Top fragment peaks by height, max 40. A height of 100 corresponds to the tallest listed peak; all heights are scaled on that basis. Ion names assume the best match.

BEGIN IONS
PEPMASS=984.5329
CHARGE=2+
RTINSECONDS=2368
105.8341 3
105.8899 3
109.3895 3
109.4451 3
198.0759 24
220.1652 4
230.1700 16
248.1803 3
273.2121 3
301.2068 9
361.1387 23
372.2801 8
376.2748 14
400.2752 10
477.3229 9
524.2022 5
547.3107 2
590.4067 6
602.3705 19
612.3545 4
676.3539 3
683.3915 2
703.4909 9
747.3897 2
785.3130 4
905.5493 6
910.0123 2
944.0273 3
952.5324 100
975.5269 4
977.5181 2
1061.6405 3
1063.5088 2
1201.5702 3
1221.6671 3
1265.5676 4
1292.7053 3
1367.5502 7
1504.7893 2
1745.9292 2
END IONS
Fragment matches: 376.2748 [y1 +K[TMT6plex]] | 477.3229 [y2 +T] | 590.4067 [y3 +L] | 703.4909 [y4 +I] | 905.5493 [y6 +SD] | 1061.6405 [y8 +GV] | 1221.6671 [y9 +C[Carbamidomethyl]] | 1292.7053 [y10 +A] | 301.2068 [b1 +[TMT6plex]-A] | 400.2752 [b2 +V] | 547.3107 [b3 +M[Oxidation]] | 676.3539 [b4 +E] | 747.3897 [b5 +A] | 1063.5088 [b8 +C[Carbamidomethyl]GV] | 1265.5676 [b10 +SD] | 1504.7893 [y12-CH4SO] | 612.3545 [b4-CH4SO] | 683.3915 [b5-CH4SO] | 1201.5702 [b10-CH4SO] | 273.2121 [a1] | 372.2801 [a2] | 952.5324 [precursor-CH4SO^2+] | 975.5269 [precursor-H2O^2+] | 230.1700 [intact tag]
Peptide: [TMT6plex]-AVM[Oxidation]EAC[Carbamidomethyl]GVSDILTK[TMT6plex] - almost certain
Modifications: a TMT 6/10/11-plex tag on the N-terminus, oxidation on M3, carbamidomethylation on C6 and a TMT 6/10/11-plex tag on K14 | Bonds covered: 11 of 13 | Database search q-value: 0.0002 | Species: Oceanidesulfovibrio marinus

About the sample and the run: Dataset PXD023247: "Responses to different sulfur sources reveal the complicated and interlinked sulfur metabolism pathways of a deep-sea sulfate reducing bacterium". The sample derives from Oceanidesulfovibrio marinus. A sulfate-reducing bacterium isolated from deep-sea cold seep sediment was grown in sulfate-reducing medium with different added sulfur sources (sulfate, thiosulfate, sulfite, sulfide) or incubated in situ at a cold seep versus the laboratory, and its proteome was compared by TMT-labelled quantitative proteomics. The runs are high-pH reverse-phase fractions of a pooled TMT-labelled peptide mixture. Experimental condition: run type: fraction series; strain: CS1; material: cells. enzyme=trypsin. Spectra were recorded on Q Exactive Plus using HCD fragmentation.